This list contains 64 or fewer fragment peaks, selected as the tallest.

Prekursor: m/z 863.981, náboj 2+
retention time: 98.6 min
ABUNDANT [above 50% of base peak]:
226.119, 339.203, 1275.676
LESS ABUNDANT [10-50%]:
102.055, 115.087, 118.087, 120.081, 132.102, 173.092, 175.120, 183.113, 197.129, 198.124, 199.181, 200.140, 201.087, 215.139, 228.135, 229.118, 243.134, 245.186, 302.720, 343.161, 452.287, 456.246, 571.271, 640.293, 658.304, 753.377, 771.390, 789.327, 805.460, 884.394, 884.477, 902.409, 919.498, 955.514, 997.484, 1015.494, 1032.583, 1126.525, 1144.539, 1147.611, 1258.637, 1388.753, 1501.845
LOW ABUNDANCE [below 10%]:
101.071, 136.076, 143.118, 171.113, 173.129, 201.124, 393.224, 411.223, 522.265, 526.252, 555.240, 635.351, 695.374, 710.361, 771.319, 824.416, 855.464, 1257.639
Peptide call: PQLLQN[+0.9840]INGIIEAFR
Reliability: 99%
PTMs: deamidation on N6
Elemental formula: C78H127N21O23
Calculated mass: 1725.9414 Da
Share of listed intensity explained: 63%
Backbone bonds with an ion: 11 of 14
Protein's organism: Homo sapiens
Order not shown by the fragments: P1-Q2, G9-I10, A13-F14
Assigned peaks: y1 = 175.120, y3 = 393.224, y4 = 522.265, y5 = 635.351, y7 = 805.460, y8 = 919.498, y9 = 1032.583, y10 = 1147.611, y11 = 1275.676, y12 = 1388.753, y13 = 1501.845, b2 = 226.119, b3 = 339.203, b4 = 452.287, b6 = 695.374, y11-17 = 1258.637, a2 = 198.124, parent-17^2 = 855.464, internal GI-28 = 143.118, internal GI = 171.113, internal EA-28 = 173.092, internal IN-28 = 200.140, internal EA = 201.087, internal N[+0.9840]I-28 = 201.124, internal IE-28 = 215.139, internal IN = 228.135, internal N[+0.9840]I = 229.118, internal IE = 243.134, internal N[+0.9840]IN = 343.161, imm(Q) = 101.071, imm(E) = 102.055, imm(F) = 120.081

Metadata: The sample comes from Homo sapiens. Conditions of this sample: material: saliva; clinical group: healthy; fraction: 1. Enzyme: trypsin. The peptide ions were fragmented by HCD.